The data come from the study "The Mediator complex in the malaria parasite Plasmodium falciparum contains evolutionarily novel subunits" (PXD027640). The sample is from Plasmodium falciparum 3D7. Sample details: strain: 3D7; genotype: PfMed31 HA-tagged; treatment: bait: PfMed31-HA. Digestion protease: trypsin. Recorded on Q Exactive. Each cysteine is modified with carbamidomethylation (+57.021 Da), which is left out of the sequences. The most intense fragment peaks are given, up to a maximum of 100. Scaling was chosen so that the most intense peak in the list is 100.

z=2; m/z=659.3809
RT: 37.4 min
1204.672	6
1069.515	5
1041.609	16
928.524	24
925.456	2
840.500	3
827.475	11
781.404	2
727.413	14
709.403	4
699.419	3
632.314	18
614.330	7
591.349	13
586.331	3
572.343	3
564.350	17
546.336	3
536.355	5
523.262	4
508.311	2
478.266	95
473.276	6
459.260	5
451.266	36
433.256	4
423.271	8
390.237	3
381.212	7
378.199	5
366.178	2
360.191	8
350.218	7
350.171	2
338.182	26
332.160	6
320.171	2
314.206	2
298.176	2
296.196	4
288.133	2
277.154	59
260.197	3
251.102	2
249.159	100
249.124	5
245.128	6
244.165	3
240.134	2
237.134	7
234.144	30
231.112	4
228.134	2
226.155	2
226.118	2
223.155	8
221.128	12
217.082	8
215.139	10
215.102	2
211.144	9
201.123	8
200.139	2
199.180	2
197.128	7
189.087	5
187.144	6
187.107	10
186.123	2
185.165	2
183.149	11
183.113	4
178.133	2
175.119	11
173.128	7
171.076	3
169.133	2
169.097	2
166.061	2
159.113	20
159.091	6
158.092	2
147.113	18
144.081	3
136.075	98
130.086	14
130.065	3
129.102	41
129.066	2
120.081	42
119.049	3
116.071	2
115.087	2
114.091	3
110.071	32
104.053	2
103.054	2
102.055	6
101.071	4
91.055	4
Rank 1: IYITVHIPFSK - 99%
Modifications: none; Precursor mass error: -1.5 ppm; Bond coverage: 9 of 10; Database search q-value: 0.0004; Protein's organism: Plasmodium falciparum; Measured neutral mass: 1316.747 Da
Peak labels: 249.159 a_2, 136.075 imm Y, 478.266 y_4, 277.154 b_2, 120.081 imm F, 129.102 y_1-H2O, 451.266 int. ITVH, 110.071 imm H, 234.144 y_2, 338.182 int. TVH, 928.524 y_8, 147.113 y_1, 1041.609 y_9, 130.086 y_1-NH3, 727.413 b_6, 591.349 y_5, 827.475 y_7, 183.149 int. IP-CO, 215.139 int. IT, 211.144 int. IP, 201.123 int. TV, 360.191 int. YIT-H2O, 173.128 int. TV-CO, 381.212 y_3, 237.134 int. VH, 350.218 int. VHI, 197.128 int. IT-H2O, 332.160 int. PFS, 187.144 int. IT-CO, 245.128 int. PF, 473.276 b_4-H2O, 1204.672 y_10, 378.199 int. YIT, 296.196 int. ITV-H2O, 709.403 b_6-H2O, 183.113 int. TV-H2O, 699.419 a_6, 840.500 b_7, 586.331 b_10++, 390.237 b_3, 572.343 b_5-H2O, 314.206 int. ITV, 320.171 int. TVH-H2O